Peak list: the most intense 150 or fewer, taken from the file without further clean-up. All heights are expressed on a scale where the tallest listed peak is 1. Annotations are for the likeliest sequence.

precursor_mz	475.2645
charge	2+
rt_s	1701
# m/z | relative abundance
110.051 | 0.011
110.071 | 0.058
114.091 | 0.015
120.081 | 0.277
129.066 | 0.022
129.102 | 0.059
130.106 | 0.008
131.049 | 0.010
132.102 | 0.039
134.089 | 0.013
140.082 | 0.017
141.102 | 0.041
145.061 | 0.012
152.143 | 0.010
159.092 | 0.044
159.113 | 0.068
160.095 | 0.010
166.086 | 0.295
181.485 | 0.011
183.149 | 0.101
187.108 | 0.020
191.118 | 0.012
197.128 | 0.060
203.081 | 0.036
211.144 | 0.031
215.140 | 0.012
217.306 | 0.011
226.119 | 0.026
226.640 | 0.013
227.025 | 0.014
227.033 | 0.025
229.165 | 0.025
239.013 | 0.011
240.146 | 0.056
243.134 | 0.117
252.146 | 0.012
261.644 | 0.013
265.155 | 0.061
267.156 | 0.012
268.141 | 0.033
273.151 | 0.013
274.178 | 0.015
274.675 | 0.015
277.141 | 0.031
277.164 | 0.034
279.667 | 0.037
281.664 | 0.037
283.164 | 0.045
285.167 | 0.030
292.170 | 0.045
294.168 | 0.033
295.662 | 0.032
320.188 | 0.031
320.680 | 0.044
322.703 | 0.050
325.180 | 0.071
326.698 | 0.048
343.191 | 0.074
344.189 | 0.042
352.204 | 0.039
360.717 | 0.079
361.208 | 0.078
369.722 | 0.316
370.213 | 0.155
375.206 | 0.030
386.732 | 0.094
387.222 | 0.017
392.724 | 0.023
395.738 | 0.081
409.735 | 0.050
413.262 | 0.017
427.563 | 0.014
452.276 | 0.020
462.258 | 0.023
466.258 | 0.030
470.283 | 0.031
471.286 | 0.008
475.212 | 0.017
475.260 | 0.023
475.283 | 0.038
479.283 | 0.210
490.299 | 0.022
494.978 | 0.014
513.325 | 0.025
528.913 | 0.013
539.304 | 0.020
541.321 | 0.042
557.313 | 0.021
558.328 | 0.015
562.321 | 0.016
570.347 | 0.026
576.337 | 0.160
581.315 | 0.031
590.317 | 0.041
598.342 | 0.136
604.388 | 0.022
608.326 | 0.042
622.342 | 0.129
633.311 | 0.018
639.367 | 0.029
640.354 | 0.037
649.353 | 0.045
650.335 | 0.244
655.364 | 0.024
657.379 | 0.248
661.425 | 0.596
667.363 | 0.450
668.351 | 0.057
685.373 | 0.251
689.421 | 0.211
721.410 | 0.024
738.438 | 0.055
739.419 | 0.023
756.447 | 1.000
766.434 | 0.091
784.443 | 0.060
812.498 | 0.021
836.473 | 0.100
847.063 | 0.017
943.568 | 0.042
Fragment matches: {"120.081": "imm. F", "166.086": "y1", "226.640": "b4-H2O++", "265.155": "y2", "267.156": "b2-H2O", "268.141": "b2-NH3", "285.167": "b2", "343.191": "b7++", "392.724": "b8++", "413.262": "b3", "452.276": "b4-H2O", "466.258": "precursor-H2O++", "470.283": "b4", "471.286": "b4 13C", "513.325": "a5", "541.321": "b5", "570.347": "a6", "581.315": "b6-NH3", "598.342": "b6", "657.379": "a7", "667.363": "b7-H2O", "668.351": "b7-NH3", "685.373": "b7", "756.447": "a8", "766.434": "b8-H2O", "784.443": "b8"}
What it could be: {"QRKGAGSVF": "high, 99%"}
Modified residues: none | Formula: C41H68N14O12 | Calculated monoisotopic mass: 948.5141 Da | Share of listed intensity explained: 40% | Organism: Homo sapiens | Neutral mass: 948.514 Da

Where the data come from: Sample species: Homo sapiens. Recorded for this sample: material: lung tumor tissue; clinical group: non-small cell lung carcinoma; extract: MHC class I immunoprecipitation (W6/32), eluted peptides. Prep note: protease digestion skipped. Acquired on orbitrap.